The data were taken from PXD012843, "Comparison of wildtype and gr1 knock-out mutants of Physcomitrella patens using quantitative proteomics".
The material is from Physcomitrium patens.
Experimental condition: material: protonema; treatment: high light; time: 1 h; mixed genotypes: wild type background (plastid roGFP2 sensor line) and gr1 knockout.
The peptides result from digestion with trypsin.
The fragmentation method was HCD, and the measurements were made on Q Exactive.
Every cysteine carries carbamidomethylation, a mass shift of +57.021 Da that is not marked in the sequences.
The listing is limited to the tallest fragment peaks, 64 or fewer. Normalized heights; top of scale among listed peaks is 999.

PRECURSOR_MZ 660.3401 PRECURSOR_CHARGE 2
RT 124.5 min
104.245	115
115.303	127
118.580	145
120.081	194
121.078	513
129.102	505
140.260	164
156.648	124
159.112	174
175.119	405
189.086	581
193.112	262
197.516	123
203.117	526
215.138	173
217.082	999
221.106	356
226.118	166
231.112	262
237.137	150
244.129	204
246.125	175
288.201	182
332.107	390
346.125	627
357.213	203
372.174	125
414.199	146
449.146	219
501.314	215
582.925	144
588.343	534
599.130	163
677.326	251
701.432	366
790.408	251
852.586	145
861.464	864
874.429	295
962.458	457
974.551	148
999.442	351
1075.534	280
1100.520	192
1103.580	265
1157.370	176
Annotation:
175.119: y1 +R
501.314: y5
588.343: y6 +S
701.432: y7 +L
861.464: y8 +C
974.551: y9 +I
1103.580: y10 +E
217.082: b2 +SE
346.125: b3 +E
189.086: a2
372.174: internal-EEI
Best candidate: SEEICLSGGLVR
Probability correct: 0.90
Formula: C54H94N16O20S
Bonds covered: 7 of 11
Residues whose order the peaks leave open: S1-E2, G8-V11